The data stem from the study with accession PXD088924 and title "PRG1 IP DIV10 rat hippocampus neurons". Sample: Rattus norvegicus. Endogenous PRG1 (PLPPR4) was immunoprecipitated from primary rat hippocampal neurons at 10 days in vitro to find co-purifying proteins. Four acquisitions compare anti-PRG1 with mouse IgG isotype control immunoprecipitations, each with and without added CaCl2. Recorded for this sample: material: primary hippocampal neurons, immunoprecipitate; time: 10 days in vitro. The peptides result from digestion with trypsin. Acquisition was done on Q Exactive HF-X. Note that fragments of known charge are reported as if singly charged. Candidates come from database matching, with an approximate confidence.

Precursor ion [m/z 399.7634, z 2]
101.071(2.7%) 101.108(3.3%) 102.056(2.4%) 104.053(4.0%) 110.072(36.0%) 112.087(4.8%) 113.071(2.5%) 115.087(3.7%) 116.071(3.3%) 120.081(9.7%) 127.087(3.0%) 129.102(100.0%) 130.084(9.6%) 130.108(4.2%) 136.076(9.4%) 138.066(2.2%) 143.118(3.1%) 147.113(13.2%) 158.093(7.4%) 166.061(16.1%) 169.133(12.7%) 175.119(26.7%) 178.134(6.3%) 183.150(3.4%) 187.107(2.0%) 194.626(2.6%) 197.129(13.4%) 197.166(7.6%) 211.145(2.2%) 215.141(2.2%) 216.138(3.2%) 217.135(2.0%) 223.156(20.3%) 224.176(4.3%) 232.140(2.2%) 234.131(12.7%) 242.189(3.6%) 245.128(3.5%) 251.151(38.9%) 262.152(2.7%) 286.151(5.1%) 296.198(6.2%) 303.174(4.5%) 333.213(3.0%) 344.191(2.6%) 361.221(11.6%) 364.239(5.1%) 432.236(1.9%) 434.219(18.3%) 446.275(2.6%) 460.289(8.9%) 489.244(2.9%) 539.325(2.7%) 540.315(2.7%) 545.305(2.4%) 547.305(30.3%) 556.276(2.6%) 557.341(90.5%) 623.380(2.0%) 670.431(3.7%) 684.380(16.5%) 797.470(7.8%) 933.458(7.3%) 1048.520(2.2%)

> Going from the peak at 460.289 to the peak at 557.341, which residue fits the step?
Measured gap 97.052 versus residue mass 97.053: a match to proline (P).

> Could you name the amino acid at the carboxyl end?
Arginine (R)

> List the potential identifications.
1) KIPVVSR (confidence 0.99)

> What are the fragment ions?
101.108 a1 | 112.087 R-NH3 immonium | 158.093 y1-NH3 | 175.119 y1 | 211.145 b4-NH3^2 | 224.176 b2-H2O | 242.189 b2 | 245.128 y2-NH3 | 262.152 y2 | 296.198 int(PVV) | 344.191 y3-NH3 | 361.221 y3 | 460.289 y4 | 539.325 y5-H2O | 540.315 y5-NH3 | 557.341 y5 | 670.431 y6

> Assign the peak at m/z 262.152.
m/z 262.152 is labelled y2, which refers to the last 2 residues (SR), charge 1+.

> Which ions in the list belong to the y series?
y1, y2, y3, y4, y5 and y6.

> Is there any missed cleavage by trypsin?
Uncut after K1; total 1.